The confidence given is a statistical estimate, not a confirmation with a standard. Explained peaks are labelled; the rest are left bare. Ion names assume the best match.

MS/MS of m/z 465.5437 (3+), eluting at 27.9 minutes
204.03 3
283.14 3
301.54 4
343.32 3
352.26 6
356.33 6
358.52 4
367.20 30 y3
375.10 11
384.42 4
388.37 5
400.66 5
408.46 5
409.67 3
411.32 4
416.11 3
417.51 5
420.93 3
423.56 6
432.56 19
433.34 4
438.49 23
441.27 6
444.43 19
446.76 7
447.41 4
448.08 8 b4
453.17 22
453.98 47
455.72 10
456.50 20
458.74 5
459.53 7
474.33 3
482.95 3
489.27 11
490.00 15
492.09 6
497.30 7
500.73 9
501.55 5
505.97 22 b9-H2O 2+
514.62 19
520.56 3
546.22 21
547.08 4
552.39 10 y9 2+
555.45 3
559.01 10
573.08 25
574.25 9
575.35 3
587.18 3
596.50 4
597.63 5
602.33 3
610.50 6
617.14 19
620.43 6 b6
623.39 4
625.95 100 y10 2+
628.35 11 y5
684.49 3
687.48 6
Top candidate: GSFRGDM(+15.99)NFYGK
Probability correct: 0.99
PTMs: oxidation on M7; Elemental formula: C61H87N17O19S; Calculated mass: 1393.6085 Da; Error: +0.6 ppm; Share of listed intensity explained: 28%; Backbone bonds with an ion: 6 of 11; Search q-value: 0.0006; Neutral mass: 1393.609 Da; Order not shown by the fragments: G1-S2, G5-D6, N8-F9, Y10-K12

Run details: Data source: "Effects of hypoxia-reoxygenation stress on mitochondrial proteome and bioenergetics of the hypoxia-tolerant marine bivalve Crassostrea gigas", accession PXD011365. The material is from Magallana gigas. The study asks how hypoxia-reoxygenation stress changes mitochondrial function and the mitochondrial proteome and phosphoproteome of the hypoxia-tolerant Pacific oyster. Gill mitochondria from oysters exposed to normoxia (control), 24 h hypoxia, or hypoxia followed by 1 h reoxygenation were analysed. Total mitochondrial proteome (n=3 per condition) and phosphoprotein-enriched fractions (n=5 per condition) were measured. The sample: material: gill mitochondria. The digesting enzyme was trypsin. The fragments were produced by CID. Fragment m/z values are accurate only to about 0.5.